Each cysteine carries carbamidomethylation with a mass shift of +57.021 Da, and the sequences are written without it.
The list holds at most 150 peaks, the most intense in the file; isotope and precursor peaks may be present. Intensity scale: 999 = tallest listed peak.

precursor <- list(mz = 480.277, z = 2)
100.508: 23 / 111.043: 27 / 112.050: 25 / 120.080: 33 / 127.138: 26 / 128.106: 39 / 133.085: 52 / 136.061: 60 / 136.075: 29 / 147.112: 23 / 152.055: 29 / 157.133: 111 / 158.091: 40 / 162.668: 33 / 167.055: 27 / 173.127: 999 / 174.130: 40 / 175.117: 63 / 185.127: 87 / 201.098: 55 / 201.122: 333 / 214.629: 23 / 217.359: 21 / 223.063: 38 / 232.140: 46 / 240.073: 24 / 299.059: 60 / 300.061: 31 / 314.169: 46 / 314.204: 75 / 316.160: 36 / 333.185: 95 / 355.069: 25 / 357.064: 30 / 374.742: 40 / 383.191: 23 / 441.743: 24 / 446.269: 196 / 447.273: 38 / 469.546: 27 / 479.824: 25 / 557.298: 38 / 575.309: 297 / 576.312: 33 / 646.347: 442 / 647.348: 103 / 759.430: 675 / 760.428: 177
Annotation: 175.117 is y1+, 232.140 is y2+, 333.185 is y3+, 446.269 is y4+, 575.309 is y5+, 646.347 is y6+, 759.430 is y7+, 201.122 is b2+, 314.204 is b3+, 158.091 is y1-NH3+, 316.160 is y3-NH3+, 557.298 is y5-H2O+, 173.127 is a2+, 157.133 is internal-LA-CO, 185.127 is internal-LA, 314.169 is internal-LAE, 174.130 is a2+ 13C, 447.273 is y4+ 13C, 576.312 is y5+ 13C, 647.348 is y6+ 13C, 760.428 is y7+ 13C
Proposed sequence: SILAELTGR (very strong)
PTMs: none
Elemental formula: C41H74N12O14
Intensity explained: 82%
Bond coverage: 7 of 8
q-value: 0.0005
Order not fixed by the main ion series: S1-I2

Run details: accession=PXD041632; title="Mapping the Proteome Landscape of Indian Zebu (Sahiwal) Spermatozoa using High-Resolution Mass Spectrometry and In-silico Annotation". The sample was prepared from Bos taurus. The sample: strain: Sahiwal; material: spermatozoa. The proteins were cleaved with trypsin. These spectra were measured on maXis.